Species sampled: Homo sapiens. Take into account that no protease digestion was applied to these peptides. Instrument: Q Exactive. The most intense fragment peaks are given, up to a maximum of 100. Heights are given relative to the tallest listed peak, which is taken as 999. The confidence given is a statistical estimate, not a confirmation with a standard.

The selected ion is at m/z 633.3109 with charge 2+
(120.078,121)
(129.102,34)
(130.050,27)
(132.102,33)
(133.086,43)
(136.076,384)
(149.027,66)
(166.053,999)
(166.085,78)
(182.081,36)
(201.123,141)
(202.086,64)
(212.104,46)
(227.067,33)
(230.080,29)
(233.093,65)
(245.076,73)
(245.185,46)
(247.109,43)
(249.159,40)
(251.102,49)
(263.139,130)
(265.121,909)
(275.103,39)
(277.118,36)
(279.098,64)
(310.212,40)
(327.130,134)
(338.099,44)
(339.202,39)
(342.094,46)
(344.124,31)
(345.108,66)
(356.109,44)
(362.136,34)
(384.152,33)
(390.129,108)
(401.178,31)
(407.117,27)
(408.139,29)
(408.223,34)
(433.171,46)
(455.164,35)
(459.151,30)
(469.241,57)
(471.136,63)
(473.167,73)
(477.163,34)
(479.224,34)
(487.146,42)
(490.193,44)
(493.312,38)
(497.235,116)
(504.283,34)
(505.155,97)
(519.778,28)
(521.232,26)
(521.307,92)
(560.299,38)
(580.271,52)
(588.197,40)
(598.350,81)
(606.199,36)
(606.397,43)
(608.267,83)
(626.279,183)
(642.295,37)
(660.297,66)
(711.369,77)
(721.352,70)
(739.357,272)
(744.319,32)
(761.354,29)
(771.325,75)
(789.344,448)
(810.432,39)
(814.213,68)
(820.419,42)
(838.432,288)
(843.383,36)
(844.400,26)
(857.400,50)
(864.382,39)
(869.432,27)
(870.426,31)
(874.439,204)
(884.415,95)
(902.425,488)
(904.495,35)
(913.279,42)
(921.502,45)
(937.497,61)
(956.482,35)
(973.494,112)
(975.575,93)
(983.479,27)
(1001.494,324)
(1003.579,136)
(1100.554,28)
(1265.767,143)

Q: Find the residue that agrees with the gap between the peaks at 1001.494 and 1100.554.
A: Subtraction gives 99.060, which matches the residue mass of valine (V) (99.068).

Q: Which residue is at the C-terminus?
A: M = methionine.

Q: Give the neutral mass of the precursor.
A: M = (m/z − 1.00728) × 2 = 1264.607 Da.

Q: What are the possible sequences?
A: YPGGDGLELVVM[+15.9949] (secure, 99%)

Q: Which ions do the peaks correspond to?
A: 166.053 is y1, 265.121 is y2, 902.425 is b9, 789.344 is b8, 136.076 is imm(Y), 1001.494 is b10, 201.123 is y2-CH4SO, 327.130 is internal PGGD, 497.235 is internal PGGDGL, 973.494 is a10, 884.415 is b9-H2O, 771.325 is b8-H2O, 660.297 is b7, 212.104 is internal PGG, 490.193 is b5, 247.109 is y2-H2O, 384.152 is internal PGGDG, 1100.554 is b11, 983.479 is b10-H2O

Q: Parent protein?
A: Constitutive coactivator of PPAR-gamma-like protein 2 (FAM120C, Q9NX05), residues 159 to 170.

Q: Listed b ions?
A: b5, b7, b8, b9, b10 and b11.

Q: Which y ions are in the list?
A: y1 and y2.